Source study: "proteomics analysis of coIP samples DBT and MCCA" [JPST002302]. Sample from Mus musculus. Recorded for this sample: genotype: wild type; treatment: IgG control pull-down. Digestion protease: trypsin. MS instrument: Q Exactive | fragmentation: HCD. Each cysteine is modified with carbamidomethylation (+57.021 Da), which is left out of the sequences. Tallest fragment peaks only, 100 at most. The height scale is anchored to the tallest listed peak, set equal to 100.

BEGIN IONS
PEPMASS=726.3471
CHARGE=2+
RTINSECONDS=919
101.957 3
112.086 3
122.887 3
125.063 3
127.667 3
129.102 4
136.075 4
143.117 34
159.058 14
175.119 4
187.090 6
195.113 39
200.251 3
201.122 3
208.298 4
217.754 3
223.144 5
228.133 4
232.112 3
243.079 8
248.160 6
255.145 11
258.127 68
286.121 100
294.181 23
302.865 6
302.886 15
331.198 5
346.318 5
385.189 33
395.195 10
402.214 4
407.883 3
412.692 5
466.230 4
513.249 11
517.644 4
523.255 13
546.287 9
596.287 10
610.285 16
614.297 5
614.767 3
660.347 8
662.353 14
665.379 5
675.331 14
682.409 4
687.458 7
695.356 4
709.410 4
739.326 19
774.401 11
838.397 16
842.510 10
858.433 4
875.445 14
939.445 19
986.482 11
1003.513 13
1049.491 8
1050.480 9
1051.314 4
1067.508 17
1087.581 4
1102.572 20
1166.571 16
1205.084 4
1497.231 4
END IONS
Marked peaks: y2 +TK at 248.160 | y3 +M(+15.99) at 395.195 | y4 +A at 466.230 | y5 +G at 523.255 | y6 +S at 610.285 | y7 +E at 739.326 | y8 +V at 838.397 | y9 +T at 939.445 | y10 +Q at 1067.508 | y11 +V at 1166.571 | b2 +(+26.02)-VC at 286.121 | b3 +V at 385.189 | b4 +Q at 513.249 | b5 +T at 614.297 | y1-H2O at 129.102 | y3-CH4SO at 331.198 | y6-CH4SO at 546.287 | y7-CH4SO at 675.331 | y8-CH4SO at 774.401 | y9-CH4SO at 875.445 | y10-H2O at 1049.491 | y10-NH3 at 1050.480 | y11-CH4SO at 1102.572 | b5-H2O at 596.287 | b6-H2O at 695.356 | a2 at 258.127 | int TV at 201.122 | int VQ at 228.133
Sequences that fit:
#1 (+26.02)-VCVQTVESGAM(+15.99)TK - 90%
Mods: an acetaldehyde adduct on the N-terminus and oxidation on M11 | Precursor mass error: +0.0 ppm | Explained intensity: 60% | Bonds covered: 10 of 12 | Source protein: Isocitrate dehydrogenase [NADP], mitochondrial (Idh2, P54071) | Location: 401-413 | Protein's organism: Mus musculus